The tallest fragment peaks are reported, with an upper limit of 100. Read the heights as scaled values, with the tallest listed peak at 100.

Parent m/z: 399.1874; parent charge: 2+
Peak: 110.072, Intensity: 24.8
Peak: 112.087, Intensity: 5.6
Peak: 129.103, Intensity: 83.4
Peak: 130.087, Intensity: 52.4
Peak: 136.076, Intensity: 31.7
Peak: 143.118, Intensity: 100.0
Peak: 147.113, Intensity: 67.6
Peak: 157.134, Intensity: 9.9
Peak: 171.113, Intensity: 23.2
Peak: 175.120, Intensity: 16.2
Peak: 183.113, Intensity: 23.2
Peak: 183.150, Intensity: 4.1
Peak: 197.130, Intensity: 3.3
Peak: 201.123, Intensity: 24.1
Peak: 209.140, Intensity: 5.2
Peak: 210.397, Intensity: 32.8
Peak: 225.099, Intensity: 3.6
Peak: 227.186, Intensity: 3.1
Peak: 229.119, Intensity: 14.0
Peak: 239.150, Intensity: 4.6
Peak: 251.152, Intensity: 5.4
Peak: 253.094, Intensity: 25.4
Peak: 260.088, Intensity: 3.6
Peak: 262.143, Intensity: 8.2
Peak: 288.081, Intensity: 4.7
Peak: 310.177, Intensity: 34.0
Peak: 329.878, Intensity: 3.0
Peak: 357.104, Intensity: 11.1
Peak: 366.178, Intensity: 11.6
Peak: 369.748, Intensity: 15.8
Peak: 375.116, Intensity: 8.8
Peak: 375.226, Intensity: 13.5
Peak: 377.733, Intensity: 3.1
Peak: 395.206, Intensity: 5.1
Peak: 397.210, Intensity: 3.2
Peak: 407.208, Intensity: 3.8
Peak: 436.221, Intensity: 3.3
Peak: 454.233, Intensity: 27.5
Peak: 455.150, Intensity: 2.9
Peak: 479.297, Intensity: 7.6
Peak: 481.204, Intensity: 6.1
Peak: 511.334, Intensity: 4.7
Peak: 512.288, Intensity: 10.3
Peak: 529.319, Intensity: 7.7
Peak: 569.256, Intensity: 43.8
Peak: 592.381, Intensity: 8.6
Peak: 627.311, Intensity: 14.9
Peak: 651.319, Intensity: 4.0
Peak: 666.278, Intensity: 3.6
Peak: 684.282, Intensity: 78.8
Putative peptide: LDDGSYK, 99%
Calculated monoisotopic mass: 796.3603 Da; Share of listed intensity explained: 53%; Bond coverage: 6 of 6; Taxon: Bacillus subtilis; Order not shown by the fragments: none
Peak labels:
- y1-H2O, 129.103
- y1-NH3, 130.087
- immonium Y, 136.076
- y1, 147.113
- a2, 201.123
- b2, 229.119
- internal DGS, 260.088
- internal DDG, 288.081
- y2, 310.177
- internal DDGS, 375.116
- y3, 397.210
- y4-H2O, 436.221
- y4, 454.233
- y5, 569.256
- y6-H2O, 666.278
- y6, 684.282

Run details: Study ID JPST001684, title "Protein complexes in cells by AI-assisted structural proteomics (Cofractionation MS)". The specimen is from Bacillus subtilis subsp. subtilis str. 168. Sample details: strain: 168. Enzyme: trypsin. The measurements were made on Q Exactive.